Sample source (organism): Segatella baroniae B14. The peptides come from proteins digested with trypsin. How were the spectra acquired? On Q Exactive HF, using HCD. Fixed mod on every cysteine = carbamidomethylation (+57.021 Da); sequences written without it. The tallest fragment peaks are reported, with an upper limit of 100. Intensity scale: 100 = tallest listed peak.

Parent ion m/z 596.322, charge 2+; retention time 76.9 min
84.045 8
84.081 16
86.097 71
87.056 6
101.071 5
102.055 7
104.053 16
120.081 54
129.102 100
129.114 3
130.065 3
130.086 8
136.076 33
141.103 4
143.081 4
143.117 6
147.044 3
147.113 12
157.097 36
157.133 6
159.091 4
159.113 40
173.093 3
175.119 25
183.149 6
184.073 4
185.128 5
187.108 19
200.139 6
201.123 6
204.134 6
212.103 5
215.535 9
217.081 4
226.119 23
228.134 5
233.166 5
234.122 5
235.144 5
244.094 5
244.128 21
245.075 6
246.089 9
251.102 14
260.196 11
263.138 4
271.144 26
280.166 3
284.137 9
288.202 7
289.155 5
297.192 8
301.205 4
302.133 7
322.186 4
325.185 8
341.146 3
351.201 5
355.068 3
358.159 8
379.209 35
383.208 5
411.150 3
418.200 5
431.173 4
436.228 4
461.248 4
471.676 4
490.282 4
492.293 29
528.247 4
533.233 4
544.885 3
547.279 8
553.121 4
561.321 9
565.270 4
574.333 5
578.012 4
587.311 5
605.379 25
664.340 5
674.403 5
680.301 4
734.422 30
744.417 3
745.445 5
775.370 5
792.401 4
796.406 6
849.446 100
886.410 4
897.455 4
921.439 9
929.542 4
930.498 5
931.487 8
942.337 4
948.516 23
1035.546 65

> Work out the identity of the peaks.
- immonium E-H2O, 84.045
- immonium L/I, 86.097
- immonium E, 102.055
- immonium F, 120.081
- a2, 129.102
- immonium R, 129.114
- b2, 157.097
- VS-CO internal, 159.113
- y1, 175.119
- VS internal, 187.108
- DE-CO internal, 217.081
- b3-H2O, 226.119
- b3, 244.128
- DE internal, 245.075
- SVD internal, 302.133
- y2, 322.186
- b4-H2O, 325.185
- DEL internal, 358.159
- y3, 379.209
- y4, 492.293
- precursor-H2O 2+, 587.311
- y5, 605.379
- y6, 734.422
- y7, 849.446
- y8-H2O, 930.498
- y8-NH3, 931.487
- y8, 948.516
- y9, 1035.546

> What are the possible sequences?
* GVSVDELLGFR [very strong]

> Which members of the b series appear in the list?
b2 and b3.

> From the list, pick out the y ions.
y1, y2, y3, y4, y5, y6, y7, y8 and y9.

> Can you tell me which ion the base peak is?
That peak, m/z 849.446, is y7: the last 7 residues (DELLGFR), charge 1+.

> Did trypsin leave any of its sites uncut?
No, none.